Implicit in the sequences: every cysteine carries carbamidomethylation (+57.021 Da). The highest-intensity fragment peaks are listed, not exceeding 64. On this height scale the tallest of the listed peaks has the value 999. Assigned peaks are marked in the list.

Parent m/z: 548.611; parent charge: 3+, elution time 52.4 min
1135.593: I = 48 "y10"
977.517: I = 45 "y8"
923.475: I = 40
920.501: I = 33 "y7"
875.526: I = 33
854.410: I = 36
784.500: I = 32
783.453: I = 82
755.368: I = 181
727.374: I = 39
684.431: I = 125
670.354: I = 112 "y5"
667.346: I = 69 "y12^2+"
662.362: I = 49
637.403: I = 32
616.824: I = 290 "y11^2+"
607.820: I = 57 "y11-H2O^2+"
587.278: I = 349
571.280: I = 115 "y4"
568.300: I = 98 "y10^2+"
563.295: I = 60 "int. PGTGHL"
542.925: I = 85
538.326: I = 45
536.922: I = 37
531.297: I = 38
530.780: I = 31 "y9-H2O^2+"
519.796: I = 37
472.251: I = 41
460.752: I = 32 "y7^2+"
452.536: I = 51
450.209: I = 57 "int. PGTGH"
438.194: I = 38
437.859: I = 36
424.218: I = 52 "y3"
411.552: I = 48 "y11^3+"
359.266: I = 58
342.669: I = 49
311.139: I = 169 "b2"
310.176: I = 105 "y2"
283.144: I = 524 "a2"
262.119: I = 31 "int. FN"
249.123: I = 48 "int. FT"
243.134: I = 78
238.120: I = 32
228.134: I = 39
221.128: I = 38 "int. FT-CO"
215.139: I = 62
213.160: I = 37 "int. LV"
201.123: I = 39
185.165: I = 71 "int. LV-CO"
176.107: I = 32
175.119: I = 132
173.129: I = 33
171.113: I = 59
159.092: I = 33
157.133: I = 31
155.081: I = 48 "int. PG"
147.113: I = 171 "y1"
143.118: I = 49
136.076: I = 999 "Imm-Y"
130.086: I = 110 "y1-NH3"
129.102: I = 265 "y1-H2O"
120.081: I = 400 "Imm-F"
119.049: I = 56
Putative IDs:
- YFTPGTGHLVFNYK 0.99
PTMs: none | Calculated mass: 1642.8144 Da | Share of listed intensity explained: 66% | Cleavages seen: 10 of 13 | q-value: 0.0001 | Precursor neutral mass: 1642.811 Da | Order not shown by the fragments: Y1-F2, G5-T6, H8-L9

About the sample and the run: Material from Moorella thermoacetica ATCC 39073 was analysed. Recorded for this sample: strain: ATCC 39073; material: spores; treatment: sporulation at 55 °C; medium: meat liver agar; extract: total spore protein extract. Protease: trypsin. Fragment spectra were generated by HCD and measured on Exactive Plus.